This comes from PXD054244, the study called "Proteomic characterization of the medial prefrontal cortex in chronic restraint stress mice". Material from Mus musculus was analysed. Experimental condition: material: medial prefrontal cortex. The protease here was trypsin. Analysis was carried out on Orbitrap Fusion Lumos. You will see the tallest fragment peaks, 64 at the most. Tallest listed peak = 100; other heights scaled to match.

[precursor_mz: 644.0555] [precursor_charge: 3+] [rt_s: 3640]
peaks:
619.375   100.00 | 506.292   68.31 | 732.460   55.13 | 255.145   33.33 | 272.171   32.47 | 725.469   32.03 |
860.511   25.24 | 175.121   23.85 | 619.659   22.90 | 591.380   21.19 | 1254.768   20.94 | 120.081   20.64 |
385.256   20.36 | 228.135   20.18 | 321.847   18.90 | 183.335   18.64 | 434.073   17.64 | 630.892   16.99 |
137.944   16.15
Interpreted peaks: 175.121 = y1 | 228.135 = int LN | 255.145 = y2-NH3 | 272.171 = y2 | 385.256 = y3 | 506.292 = b2 | 591.380 = a3 | 619.375 = b3 | 725.469 = y6 | 732.460 = b4 | 860.511 = b5
Candidates, best first:
1) [TMTpro]-NSLIQMTILNLLPR, 0.99
Modified residues: a TMTpro tag on the N-terminus
Formula: C80[13C]7H153N21[15N]2O23S
Precursor mass error: +2.1 ppm
Intensity explained: 74%
Cleavages seen: 8 of 13
From protein: Serine/threonine-protein kinase mTOR (Mtor, Q9JLN9)
Position in protein: 385-398
Species: Mus musculus